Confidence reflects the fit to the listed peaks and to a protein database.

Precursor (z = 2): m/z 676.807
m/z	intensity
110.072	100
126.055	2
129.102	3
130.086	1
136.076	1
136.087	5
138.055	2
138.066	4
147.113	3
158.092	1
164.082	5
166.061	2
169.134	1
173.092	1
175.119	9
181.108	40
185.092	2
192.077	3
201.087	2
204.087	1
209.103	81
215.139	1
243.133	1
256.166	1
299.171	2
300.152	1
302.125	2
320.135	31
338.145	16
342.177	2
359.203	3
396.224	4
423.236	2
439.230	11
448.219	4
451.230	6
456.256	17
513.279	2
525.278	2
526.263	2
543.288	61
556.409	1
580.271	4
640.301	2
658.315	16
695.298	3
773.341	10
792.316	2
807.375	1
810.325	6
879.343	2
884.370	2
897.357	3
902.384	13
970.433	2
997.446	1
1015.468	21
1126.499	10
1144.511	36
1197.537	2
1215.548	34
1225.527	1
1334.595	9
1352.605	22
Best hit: HAELEDDSPPSR, 0.99
Elemental formula: C55H85N17O23
Calculated mass: 1351.6004 Da
Observed mass: 1351.599 Da
Peptide ends: one end was not made by the enzyme
Order taken from the database: P10-S11
Interpreted peaks:
110.072	100	imm(H)
126.055	2	unknown
129.102	3	unknown
130.086	1	unknown
136.076	1	unknown
136.087	5	unknown
138.055	2	unknown
138.066	4	unknown
147.113	3	unknown
158.092	1	y1-NH3
164.082	5	unknown
166.061	2	unknown
169.134	1	unknown
173.092	1	int AE-CO
175.119	9	y1
181.108	40	a2
185.092	2	int SP
192.077	3	unknown
201.087	2	int AE
204.087	1	unknown
209.103	81	b2
215.139	1	int EL-CO
243.133	1	int EL
256.166	1	unknown
299.171	2	unknown
300.152	1	unknown
302.125	2	unknown
320.135	31	b3-H2O
338.145	16	b3
342.177	2	y3-NH3
359.203	3	y3
396.224	4	unknown
423.236	2	a4
439.230	11	y4-NH3
448.219	4	unknown
451.230	6	b4
456.256	17	y4
513.279	2	unknown
525.278	2	y5-H2O
526.263	2	y5-NH3
543.288	61	y5
556.409	1	unknown
580.271	4	b5
640.301	2	y6-H2O
658.315	16	y6
695.298	3	b6
773.341	10	y7
792.316	2	b7-H2O
807.375	1	unknown
810.325	6	b7
879.343	2	b8-H2O
884.370	2	y8-H2O
897.357	3	b8
902.384	13	y8
970.433	2	unknown
997.446	1	unknown
1015.468	21	y9
1126.499	10	y10-H2O
1144.511	36	y10
1197.537	2	y11-H2O
1215.548	34	y11
1225.527	1	unknown
1334.595	9	unknown
1352.605	22	parent

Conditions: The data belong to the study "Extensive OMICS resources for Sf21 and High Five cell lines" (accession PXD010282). Organisms in this study: Spodoptera frugiperda and Trichoplusia ni. The sample: strain: Sf21; material: cells; extract: tryptic peptides, high pH reversed-phase prefractionated; method: MaxQuant Andromeda peak list, HCD FTMS. Protease used: trypsin. These are deconvoluted peaks, so an ion of higher charge, the precursor included, can appear at its 1+ m/z.